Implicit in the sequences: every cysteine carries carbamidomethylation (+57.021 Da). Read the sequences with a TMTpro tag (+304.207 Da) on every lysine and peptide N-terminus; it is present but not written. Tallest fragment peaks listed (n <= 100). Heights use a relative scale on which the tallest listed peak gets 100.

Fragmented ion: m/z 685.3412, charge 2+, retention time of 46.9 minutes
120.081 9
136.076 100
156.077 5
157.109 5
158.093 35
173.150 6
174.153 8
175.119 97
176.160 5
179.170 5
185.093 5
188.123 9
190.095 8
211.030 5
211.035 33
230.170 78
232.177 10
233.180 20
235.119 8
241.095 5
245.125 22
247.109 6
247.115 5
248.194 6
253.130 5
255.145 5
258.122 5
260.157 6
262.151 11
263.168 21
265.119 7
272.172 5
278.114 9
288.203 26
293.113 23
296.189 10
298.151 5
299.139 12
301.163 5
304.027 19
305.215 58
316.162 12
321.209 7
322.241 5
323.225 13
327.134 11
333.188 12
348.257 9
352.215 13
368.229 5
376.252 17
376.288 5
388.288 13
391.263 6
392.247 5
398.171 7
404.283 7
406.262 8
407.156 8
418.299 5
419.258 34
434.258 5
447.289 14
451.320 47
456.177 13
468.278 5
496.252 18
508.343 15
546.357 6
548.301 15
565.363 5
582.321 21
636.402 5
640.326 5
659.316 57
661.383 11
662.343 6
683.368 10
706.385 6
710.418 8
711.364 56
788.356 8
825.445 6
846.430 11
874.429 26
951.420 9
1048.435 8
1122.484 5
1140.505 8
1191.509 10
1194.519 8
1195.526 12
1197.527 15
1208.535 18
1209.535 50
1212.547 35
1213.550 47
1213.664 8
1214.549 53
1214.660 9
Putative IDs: {"NYEYYASR": 0.99}
Modified residues: only the fixed ones
Protein's organism: Rattus norvegicus
Precursor neutral mass: 1368.668 Da
What each peak is:
136.076 Y immonium
157.109 y1-H2O
158.093 y1-NH3
175.119 y1
245.125 y2-NH3
262.151 y2
305.215 whole tag
316.162 y3-NH3
333.188 y3
391.263 a1
398.171 internal YYA
419.258 b1
456.177 internal YEY
496.252 y4
582.321 b2
659.316 y5
683.368 a3
711.364 b3
788.356 y6
846.430 a4
874.429 b4
951.420 y7

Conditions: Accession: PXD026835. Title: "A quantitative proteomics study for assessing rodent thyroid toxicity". Taxon: Rattus norvegicus. The sample: strain: Wistar (RjHan:WI), male; material: liver; fraction: 1. The enzyme used for digestion was trypsin. MS instrument: Q Exactive HF | fragmentation: HCD.